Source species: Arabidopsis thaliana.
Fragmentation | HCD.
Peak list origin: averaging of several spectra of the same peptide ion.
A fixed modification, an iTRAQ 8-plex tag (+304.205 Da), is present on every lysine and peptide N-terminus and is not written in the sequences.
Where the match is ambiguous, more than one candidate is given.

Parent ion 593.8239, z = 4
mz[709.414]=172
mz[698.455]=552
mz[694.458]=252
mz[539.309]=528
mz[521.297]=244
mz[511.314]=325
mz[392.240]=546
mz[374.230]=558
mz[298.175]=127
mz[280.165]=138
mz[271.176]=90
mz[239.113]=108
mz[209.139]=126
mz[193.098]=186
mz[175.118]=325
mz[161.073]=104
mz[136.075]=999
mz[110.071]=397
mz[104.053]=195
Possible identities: {"SFIGMGYYNTHVPTVILR": 0.90}
Modifications: only the fixed ones; Calculated mass: 2371.2665 Da; Matched intensity: 79%; Source protein: Glycine dehydrogenase (decarboxylating) 1, mitochondrial (GLDP1, Q94B78); Location: 150-167; Order taken from the database: I3-G4, M5-V12, P13-L17
Peak annotations: [(104.053, "imm M"), (110.071, "imm H"), (136.075, "imm Y"), (175.118, "y1"), (239.113, "internal TH"), (271.176, "y2-NH3"), (280.165, "internal VPT-H2O"), (298.175, "internal VPT"), (392.240, "b1"), (511.314, "a2"), (521.297, "b2-H2O"), (539.309, "b2"), (698.455, "y6"), (709.414, "b4")]